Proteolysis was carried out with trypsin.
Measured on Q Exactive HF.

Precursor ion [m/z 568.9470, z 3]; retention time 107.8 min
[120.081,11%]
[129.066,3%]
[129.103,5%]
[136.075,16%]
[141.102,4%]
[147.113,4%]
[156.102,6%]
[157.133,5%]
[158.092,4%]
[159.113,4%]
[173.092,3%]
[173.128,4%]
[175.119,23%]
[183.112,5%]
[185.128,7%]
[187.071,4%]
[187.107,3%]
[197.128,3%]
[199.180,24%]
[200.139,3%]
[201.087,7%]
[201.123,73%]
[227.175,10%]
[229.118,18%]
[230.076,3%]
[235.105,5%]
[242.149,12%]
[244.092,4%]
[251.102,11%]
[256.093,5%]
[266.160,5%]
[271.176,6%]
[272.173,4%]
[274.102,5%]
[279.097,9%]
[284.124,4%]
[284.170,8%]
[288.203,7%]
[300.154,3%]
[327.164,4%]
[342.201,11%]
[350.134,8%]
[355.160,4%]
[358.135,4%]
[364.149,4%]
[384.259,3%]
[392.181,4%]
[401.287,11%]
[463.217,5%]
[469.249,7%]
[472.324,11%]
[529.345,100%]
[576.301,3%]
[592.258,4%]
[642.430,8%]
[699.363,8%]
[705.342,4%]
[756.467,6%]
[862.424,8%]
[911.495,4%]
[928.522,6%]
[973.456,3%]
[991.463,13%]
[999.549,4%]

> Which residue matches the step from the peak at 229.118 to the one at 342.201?
The residue matching the gap of 113.083 is leucine or isoleucine (L/I), residue mass 113.084.

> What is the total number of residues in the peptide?
Length: 15 residues.

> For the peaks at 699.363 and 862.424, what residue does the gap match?
The distance between the peaks is 163.061, which fits the residue mass of tyrosine (Y), 163.063.

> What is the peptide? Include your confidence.
DIIADSVEYMVNAHK
Reliability: 99%

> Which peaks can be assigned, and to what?
201.12 a2; 229.12 b2; 136.08 immonium Y; 991.46 y8; 342.20 b3; 284.17 y2; 862.42 y7; 699.36 y6; 469.25 y4; 129.10 y1-H2O; 256.09 int(ADS-H2O); 274.10 int(ADS); 266.16 y2-H2O; 147.11 y1; 392.18 int(VEY); 300.15 int(IAD); 973.46 y8-H2O

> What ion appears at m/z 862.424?
You are looking at y7 at m/z 862.424, which corresponds to the last 7 residues (YMVNAHK), charge 1+.

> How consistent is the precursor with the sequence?
With a calculated m/z of 568.9469, the error comes to +0.2 ppm.

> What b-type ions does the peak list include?
b2 and b3.